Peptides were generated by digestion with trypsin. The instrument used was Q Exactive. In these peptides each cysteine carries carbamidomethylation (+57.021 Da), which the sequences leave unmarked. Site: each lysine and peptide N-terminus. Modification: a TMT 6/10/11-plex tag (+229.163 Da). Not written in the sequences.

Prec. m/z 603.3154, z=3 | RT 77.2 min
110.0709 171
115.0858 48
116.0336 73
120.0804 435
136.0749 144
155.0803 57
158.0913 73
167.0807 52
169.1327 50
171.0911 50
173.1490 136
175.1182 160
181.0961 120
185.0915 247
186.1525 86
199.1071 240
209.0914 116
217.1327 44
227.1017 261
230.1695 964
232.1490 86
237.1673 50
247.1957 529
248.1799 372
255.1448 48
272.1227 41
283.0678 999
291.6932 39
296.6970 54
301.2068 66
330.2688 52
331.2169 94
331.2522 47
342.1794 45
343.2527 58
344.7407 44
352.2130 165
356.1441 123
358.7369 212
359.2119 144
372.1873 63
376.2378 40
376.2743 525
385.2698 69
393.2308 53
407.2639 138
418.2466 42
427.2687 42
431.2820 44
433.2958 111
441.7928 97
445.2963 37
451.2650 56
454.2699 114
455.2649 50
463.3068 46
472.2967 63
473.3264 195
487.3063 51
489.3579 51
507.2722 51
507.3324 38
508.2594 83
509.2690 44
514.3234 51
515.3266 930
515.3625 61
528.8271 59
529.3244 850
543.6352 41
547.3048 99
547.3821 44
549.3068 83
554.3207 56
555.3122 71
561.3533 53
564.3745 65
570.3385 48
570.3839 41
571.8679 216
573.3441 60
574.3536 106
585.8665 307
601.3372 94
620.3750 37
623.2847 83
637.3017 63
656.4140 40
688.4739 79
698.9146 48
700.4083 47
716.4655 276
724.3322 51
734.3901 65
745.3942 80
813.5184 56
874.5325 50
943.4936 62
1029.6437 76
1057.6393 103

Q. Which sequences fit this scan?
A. EKPPFLPEEPS(+79.97) 98%

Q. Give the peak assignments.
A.
- immonium F, 120.0804
- y2-H3PO4, 185.0915
- tag ion, 230.1695
- y2, 283.0678
- a1, 331.2169
- internal-PPF, 342.1794
- internal-PEE, 356.1441
- b2++, 358.7369
- b1, 359.2119
- b3++, 407.2639
- internal-PPFL, 455.2649
- b5++, 529.3244
- b6++, 585.8665
- a2, 688.4739
- b8++, 698.9146
- b2, 716.4655
- b3, 813.5184
- a5, 1029.6437
- b5, 1057.6393

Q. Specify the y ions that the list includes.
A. y2.

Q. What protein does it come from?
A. E3 ubiquitin-protein ligase RBBP6 (RBBP6, Q7Z6E9), residues 234 to 244.